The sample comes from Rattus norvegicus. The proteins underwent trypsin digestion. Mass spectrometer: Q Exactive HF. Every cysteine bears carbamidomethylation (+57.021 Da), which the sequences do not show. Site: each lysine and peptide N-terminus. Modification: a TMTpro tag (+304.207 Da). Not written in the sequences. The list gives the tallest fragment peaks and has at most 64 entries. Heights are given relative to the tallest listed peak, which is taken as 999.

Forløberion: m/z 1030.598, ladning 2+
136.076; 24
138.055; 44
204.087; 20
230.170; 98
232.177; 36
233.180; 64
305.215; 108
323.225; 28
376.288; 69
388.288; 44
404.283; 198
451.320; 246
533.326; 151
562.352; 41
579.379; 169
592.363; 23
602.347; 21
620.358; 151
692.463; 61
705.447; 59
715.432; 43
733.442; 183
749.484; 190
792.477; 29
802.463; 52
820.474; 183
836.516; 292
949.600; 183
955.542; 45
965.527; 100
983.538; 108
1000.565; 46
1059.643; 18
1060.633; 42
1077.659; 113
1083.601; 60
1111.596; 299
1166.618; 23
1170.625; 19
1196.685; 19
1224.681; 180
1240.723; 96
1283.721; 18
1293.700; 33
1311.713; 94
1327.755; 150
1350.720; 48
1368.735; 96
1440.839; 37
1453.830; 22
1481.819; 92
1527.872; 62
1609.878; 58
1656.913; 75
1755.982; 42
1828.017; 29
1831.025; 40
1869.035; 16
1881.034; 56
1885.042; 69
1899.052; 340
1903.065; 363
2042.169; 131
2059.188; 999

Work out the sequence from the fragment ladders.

Taking the precursor at m/z 1030.598 with its charge of 2+, we get a neutral mass of 2059.181 Da.

Take water plus a proton (19.018) as the start and read the y series from the C-terminus:
y1 451.320: +432.302 = K(+304.21)
y2 579.379: +128.059 = Q
y3 692.463: +113.084 = L/I
y4 749.484: +57.021 = G
y5 836.516: +87.032 = S
y6 949.600: +113.084 = L/I
y7 1077.659: +128.059 = Q
y8 1240.723: +163.064 = Y
y9 1327.755: +87.032 = S
y10 1440.839: +113.084 = L/I
y11 1527.872: +87.033 = S
y12 1656.913: +129.041 = E
Last y ion to whole peptide (MH+): 403.28 = V with the terminal +304.21

We read the b series from the N-terminus, starting from a proton (1.007):
b1 404.283: +403.276 = V with the terminal +304.21
b2 533.326: +129.043 = E
b3 620.358: +87.032 = S
b4 733.442: +113.084 = L/I
b5 820.474: +87.032 = S
b6 983.538: +163.064 = Y
b7 1111.596: +128.058 = Q
b8 1224.681: +113.085 = L/I
b9 1311.713: +87.032 = S
b10 1368.735: +57.022 = G
b11 1481.819: +113.084 = L/I
b12 1609.878: +128.059 = Q
The whole peptide (MH+ - H2O) lies 432.30 above the last b ion, matching K(+304.21)

The matching sequence is VESLSYQLSGLQK, which has a calculated mass of 2059.181 Da. The masses do not tell L from I, so that choice is not read from the ladders.

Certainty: near certain, 99%
Assigned peaks: 451.32 -> y1, 579.38 -> y2, 692.46 -> y3, 749.48 -> y4, 836.52 -> y5, 949.60 -> y6, 1077.66 -> y7, 1240.72 -> y8, 1327.76 -> y9, 1440.84 -> y10, 1527.87 -> y11, 1656.91 -> y12, 404.28 -> b1, 533.33 -> b2, 620.36 -> b3, 733.44 -> b4, 820.47 -> b5, 983.54 -> b6, 1111.60 -> b7, 1224.68 -> b8, 1311.71 -> b9, 1368.74 -> b10, 1481.82 -> b11, 1609.88 -> b12, 562.35 -> y2-NH3, 1059.64 -> y7-H2O, 1060.63 -> y7-NH3, 602.35 -> b3-H2O, 715.43 -> b4-H2O, 802.46 -> b5-H2O, 965.53 -> b6-H2O, 1293.70 -> b9-H2O, 1350.72 -> b10-H2O, 376.29 -> a1, 592.36 -> a3, 705.45 -> a4, 792.48 -> a5, 955.54 -> a6, 1083.60 -> a7, 1196.69 -> a8, 1283.72 -> a9, 1453.83 -> a11, 136.08 -> Y immonium, 305.22 -> cleaved tag